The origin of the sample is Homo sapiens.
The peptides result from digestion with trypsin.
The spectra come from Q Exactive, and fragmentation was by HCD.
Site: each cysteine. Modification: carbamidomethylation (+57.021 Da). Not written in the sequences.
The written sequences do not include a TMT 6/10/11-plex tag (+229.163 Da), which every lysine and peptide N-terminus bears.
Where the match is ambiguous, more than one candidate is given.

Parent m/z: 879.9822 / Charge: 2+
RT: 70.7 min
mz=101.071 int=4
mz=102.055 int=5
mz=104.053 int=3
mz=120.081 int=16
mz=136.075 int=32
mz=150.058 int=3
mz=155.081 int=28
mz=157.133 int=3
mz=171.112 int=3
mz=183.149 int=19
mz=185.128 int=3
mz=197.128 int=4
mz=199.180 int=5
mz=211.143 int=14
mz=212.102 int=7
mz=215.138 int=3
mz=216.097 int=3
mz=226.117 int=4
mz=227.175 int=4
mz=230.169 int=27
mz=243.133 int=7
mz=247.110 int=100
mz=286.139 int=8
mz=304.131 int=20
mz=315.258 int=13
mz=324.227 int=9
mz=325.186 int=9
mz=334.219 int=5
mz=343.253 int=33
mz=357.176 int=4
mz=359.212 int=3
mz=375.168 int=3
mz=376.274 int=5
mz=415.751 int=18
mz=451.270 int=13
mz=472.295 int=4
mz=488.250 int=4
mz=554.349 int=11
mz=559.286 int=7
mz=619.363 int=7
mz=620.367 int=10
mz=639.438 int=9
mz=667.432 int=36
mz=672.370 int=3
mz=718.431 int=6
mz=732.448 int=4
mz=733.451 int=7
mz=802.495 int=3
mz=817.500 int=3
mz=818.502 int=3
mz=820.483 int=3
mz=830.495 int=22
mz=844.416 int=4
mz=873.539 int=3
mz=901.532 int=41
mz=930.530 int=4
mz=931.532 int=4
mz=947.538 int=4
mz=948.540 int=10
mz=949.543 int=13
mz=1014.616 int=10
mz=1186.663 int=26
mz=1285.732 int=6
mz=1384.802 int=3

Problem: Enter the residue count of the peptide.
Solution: 15 residues.

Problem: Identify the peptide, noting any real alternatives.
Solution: IPNIYAIGDVVAGPM (confidence 0.99)

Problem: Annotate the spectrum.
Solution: M immonium = 104.053; Y immonium = 136.075; y1 = 150.058; int. GP = 155.081; int. AI-CO = 157.133; int. IG = 171.112; int. AI = 185.128; int. PN = 212.102; int. AGP = 226.117; tag ion = 230.169; y2 = 247.110; int. IGD = 286.139; y3 = 304.131; a1 = 315.258; int. PNI = 325.186; b1 = 343.253; int. AIGD = 357.176; y4 = 375.168; int. PNIY = 488.250; b3 = 554.349; int. PNIYA = 559.286; a4 = 639.438; b4 = 667.432; int. PNIYAI = 672.370; a5 = 802.495; b5 = 830.495; a6 = 873.539; b6 = 901.532; b7 = 1014.616; b9 = 1186.663; b10 = 1285.732; b11 = 1384.802